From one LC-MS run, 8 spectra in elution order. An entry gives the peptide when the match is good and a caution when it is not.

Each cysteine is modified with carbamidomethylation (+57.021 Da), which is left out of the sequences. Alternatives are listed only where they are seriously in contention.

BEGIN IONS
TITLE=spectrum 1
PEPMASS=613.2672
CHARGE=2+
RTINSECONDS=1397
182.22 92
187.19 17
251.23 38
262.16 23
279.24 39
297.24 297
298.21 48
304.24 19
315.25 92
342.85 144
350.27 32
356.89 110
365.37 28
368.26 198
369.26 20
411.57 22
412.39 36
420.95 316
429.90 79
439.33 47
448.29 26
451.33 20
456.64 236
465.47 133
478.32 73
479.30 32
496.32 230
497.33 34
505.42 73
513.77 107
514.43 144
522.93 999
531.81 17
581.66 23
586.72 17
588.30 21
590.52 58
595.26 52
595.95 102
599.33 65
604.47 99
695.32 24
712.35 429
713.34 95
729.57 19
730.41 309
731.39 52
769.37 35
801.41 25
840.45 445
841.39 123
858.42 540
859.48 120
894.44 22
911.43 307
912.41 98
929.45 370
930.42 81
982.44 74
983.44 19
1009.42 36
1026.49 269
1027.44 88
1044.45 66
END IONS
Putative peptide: ENGRCIQAN[Deamidated]Y
Reliability: very high
Source protein: Apolipoprotein D (APOD, P05090); Position in protein: 57-66
Fragment ions:
182.22: y1
279.24: y2-H2O
297.24: y2
350.27: y3-H2O
368.26: y3
369.26: y3+i
439.33: b4-H2O
465.47: b8²⁺
478.32: y4-H2O
496.32: y4
497.33: y4+i
522.93: b9²⁺
599.33: b5-H2O
604.47: precursor-H2O²⁺
712.35: b6-H2O
730.41: b6
731.39: b6+i
769.37: y6
840.45: b7-H2O
841.39: b7-H2O+i
858.42: b7
859.48: b7+i
911.43: b8-H2O
912.41: b8-H2O+i
929.45: b8
930.42: b8+i
982.44: y8
983.44: y8+i
1026.49: b9-H2O
1027.44: b9-H2O+i
1044.45: b9

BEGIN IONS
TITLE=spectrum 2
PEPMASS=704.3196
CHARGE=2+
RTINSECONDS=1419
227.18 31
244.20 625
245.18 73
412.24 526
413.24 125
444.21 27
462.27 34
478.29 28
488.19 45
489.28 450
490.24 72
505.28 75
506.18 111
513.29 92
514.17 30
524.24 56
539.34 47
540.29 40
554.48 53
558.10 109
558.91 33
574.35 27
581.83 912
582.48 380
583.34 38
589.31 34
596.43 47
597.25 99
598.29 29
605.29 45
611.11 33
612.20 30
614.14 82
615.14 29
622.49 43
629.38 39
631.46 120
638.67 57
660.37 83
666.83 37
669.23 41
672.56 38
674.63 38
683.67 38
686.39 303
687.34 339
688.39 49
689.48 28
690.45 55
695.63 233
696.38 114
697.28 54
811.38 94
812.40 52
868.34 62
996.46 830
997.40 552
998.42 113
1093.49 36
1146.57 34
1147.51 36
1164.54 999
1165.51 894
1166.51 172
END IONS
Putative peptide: ALHCDVDGQPAPQ
Reliability: very high
Source protein: Immunoglobulin superfamily containing leucine-rich repeat protein (ISLR, O14498); Position in protein: 254-266
Fragment ions:
227.18: y2-NH3
244.20: y2
412.24: y4
413.24: y4+i
540.29: y5
597.25: b5 or y6
631.46: b12²⁺
695.63: precursor-H2O²⁺
696.38: b6
697.28: b6+i
811.38: y8 or b7
868.34: b8
996.46: b9
997.40: b9+i
1093.49: b10
1146.57: b11-H2O
1147.51: b11-NH3
1164.54: b11
1165.51: b11+i

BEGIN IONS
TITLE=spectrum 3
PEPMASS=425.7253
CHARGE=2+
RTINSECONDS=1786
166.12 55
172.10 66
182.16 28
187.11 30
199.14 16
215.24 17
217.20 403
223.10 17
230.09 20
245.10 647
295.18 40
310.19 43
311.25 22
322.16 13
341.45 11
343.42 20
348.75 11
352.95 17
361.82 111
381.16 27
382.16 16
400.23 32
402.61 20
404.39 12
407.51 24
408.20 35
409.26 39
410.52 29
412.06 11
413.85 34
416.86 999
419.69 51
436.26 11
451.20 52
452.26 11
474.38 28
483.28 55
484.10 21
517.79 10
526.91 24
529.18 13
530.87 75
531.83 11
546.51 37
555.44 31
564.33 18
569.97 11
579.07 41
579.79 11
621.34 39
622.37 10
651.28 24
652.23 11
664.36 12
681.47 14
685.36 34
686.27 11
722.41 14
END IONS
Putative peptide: GATGLERF
Reliability: very high
Source protein: Collagen alpha-1(XV) chain (COL15A1, P39059); Position in protein: 208-215
Fragment ions:
166.12: y1
230.09: b3
361.82: y6²⁺
400.23: b5
416.86: precursor-H2O²⁺
451.20: y3
452.26: y3+i
621.34: y5
622.37: y5+i
685.36: b7
686.27: b7+i

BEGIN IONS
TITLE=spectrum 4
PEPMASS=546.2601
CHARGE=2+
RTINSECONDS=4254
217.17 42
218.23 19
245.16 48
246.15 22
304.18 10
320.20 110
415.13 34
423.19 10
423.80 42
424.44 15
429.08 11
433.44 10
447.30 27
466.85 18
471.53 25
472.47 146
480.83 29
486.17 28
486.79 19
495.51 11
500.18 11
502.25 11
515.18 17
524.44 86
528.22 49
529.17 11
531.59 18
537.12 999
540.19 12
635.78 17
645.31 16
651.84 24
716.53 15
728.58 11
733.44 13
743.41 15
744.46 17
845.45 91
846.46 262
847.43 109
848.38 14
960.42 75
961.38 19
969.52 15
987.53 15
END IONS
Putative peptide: GFGGGAGGGDGGIL
Reliability: high
Source protein: Keratin, type I cytoskeletal 9 (KRT9, P35527); Position in protein: 136-149
Fragment ions:
447.30: b6
486.17: b7-H2O
537.12: precursor-H2O²⁺
960.42: b13
961.38: b13+i

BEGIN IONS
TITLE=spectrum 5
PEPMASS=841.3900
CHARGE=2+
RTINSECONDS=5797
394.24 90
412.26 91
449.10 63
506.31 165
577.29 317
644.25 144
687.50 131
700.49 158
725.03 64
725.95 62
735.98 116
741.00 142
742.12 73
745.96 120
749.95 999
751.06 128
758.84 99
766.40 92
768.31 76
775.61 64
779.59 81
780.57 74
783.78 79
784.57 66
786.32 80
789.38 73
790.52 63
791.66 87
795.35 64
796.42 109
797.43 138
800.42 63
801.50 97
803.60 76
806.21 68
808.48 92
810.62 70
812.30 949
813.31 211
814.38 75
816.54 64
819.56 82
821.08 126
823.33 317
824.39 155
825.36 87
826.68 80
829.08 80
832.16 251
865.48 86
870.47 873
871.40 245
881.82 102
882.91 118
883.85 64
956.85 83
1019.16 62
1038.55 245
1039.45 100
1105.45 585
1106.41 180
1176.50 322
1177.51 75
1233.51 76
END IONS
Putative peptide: ECPPCPAPPVAGPSVF
Reliability: high
Source protein: Immunoglobulin heavy constant gamma 2 (IGHG2, P01859); Position in protein: 105-120
Fragment ions:
449.10: y4
506.31: y5
577.29: y6
644.25: b5
812.30: b7
813.31: b7+i
870.47: y9
871.40: y9+i
1038.55: y11
1039.45: y11+i
1105.45: b10
1106.41: b10+i
1176.50: b11
1177.51: b11+i
1233.51: b12

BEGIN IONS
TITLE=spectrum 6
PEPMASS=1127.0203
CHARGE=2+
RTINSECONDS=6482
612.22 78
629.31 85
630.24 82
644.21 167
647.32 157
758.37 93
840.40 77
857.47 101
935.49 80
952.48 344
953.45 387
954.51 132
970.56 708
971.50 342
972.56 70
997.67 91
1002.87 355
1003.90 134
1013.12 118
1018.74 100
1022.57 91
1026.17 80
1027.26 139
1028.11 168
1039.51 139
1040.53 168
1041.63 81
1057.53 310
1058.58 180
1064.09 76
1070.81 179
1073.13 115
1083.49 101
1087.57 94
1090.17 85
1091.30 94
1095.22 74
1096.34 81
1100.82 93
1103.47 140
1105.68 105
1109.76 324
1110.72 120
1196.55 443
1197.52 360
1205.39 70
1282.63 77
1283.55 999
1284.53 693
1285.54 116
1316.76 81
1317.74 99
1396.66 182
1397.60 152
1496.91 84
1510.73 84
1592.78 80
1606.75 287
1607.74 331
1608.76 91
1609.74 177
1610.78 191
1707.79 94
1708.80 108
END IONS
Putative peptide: TN[Deamidated]NSQTPILSPQEVVSCSQY
Reliability: low
Alternatives: TNN[Deamidated]SQTPILSPQEVVSCSQY (low)
Source protein: Dipeptidyl peptidase 1 (CTSC, P53634); Position in protein: 275-294
Fragment ions, assuming the first:
629.31: b6-H2O
644.21: y5
647.32: b6
840.40: b8-NH3
857.47: b8
952.48: b9-H2O
953.45: b9-NH3 or y8-H2O
970.56: b9
1039.51: b10-H2O
1040.53: b10-NH3
1041.63: b10-NH3+i
1057.53: b10
1058.58: b10+i
1196.55: y10
1197.52: y10+i
1282.63: b12
1283.55: y11
1284.53: y11+i
1396.66: y12
1397.60: y12+i
1510.73: b14
1592.78: b15-NH3
1606.75: y14
1607.74: y14+i
1609.74: b15
1610.78: b15+i
1707.79: y15
1708.80: y15+i

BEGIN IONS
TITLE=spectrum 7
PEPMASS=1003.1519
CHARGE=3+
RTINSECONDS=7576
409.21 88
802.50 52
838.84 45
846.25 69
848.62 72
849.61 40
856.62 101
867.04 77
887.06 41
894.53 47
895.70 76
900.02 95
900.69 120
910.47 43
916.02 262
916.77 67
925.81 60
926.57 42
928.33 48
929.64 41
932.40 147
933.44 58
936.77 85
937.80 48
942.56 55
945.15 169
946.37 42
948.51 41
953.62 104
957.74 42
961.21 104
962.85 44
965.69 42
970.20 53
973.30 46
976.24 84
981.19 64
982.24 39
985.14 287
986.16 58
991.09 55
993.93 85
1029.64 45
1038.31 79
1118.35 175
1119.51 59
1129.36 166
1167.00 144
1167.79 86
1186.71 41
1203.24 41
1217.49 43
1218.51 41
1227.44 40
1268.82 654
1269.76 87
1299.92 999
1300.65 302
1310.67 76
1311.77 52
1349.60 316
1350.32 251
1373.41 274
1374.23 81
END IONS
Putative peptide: NFFPEDPSLASRDTVIVWPRDNGPNY isolated at M+1
Reliability: high
Source protein: Diamine oxidase [copper-containing] (AOC1, P19801); Position in protein: 700-725
Fragment ions:
409.21: b3
838.84: b15²⁺
916.02: y24³⁺
932.40: y8
933.44: y8+i
945.15: y16²⁺ or b17²⁺
1118.35: y9 or b10
1129.36: y20²⁺
1186.71: y21²⁺
1217.49: y10
1218.51: y10+i
1299.92: y23²⁺
1373.41: y24²⁺

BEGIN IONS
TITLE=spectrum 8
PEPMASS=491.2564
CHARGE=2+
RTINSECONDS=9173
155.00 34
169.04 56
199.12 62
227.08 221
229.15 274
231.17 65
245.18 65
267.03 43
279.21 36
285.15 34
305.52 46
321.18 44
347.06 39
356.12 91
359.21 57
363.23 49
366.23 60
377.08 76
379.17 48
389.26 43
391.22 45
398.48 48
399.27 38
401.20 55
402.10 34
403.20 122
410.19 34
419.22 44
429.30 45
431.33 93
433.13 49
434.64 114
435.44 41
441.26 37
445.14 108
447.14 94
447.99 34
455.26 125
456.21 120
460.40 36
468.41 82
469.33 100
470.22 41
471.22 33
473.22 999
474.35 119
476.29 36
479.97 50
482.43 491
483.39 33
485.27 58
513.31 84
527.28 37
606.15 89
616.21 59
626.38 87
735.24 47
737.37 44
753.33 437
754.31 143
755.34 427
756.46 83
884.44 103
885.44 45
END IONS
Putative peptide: PEELFHPL
Reliability: very high
Fragment ions:
199.12: a2
227.08: b2
229.15: y2
356.12: b3
366.23: y3
441.26: a4
469.33: b4
470.22: b4+i
482.43: precursor-H2O²⁺
513.31: y4
616.21: b5
626.38: y5
735.24: b6-H2O
737.37: y6-H2O
753.33: b6
754.31: b6+i
755.34: y6
756.46: y6+i
884.44: y7
885.44: y7+i

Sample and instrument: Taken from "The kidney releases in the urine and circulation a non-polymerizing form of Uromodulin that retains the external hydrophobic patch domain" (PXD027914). The specimen is from Homo sapiens. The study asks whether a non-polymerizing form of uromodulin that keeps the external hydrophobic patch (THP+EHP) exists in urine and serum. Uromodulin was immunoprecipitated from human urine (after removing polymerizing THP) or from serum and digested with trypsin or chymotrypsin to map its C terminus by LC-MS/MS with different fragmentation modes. Conditions of this sample: method: Orbitrap Fusion Lumos, chymotrypsin digest, CID. Protease: chymotrypsin. Fragmentation: CID. Fragment m/z values are accurate only to about 0.5.